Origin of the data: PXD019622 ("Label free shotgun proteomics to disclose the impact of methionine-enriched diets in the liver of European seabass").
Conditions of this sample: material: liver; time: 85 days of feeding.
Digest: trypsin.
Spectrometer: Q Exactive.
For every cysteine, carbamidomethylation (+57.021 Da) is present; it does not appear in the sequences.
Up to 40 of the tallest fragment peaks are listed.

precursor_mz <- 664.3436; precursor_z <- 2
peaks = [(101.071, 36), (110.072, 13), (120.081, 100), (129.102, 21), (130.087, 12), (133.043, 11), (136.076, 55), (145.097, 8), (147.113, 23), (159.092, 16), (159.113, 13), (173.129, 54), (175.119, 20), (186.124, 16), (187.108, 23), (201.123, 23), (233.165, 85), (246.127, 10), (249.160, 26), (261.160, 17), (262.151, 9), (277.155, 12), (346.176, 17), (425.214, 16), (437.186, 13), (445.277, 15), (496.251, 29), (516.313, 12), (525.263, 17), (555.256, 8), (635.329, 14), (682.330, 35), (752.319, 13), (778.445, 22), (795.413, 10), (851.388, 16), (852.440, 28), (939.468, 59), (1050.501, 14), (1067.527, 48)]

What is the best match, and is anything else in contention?
FIQSGLWAYSR
Confidence: confident, 99%

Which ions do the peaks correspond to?
y1 = 175.119, y2 = 262.151, y3 = 425.214, y4 = 496.251, y5 = 682.330, y6 = 795.413, y7 = 852.440, y8 = 939.468, y9 = 1067.527, b2 = 261.160, y9-NH3 = 1050.501, y9-H2O 2+ = 525.263, a2 = 233.165, immonium Q = 101.071, immonium F = 120.081, immonium Y = 136.076, immonium W = 159.092

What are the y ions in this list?
y1, y2, y3, y4, y5, y6, y7, y8 and y9.

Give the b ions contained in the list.
b2.

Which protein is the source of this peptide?
Si:ch211-210c8.6 (si:ch211-210c8.6, A0A8P4G7L4), residues 184 to 194.